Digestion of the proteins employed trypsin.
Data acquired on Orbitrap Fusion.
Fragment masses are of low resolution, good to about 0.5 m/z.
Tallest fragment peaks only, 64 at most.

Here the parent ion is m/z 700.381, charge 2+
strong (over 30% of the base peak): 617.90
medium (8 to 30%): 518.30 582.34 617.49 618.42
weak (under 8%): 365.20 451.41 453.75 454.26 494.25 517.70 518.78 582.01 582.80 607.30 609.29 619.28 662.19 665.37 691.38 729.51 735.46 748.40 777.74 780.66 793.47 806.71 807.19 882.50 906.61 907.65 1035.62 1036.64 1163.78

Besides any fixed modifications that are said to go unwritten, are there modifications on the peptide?
Yes. On the peptide: a TMTpro tag on the N-terminus.

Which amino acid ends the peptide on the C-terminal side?
Phenylalanine [F].

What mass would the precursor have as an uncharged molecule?
With 1.00728 as the proton mass, (m/z − 1.00728) × 2 = 1398.747 Da.

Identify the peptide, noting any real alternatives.
[TMTpro]-NVFQLEQAF (99%)

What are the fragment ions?
y3+ 365.20
b2+ 518.30
b3+ 665.37
prec-H2O++ 691.38
y6+ 735.46
b4+ 793.47
b5+ 906.61
b5+ isotope 907.65
b6+ 1035.62
b6+ isotope 1036.64

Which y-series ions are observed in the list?
y3 and y6.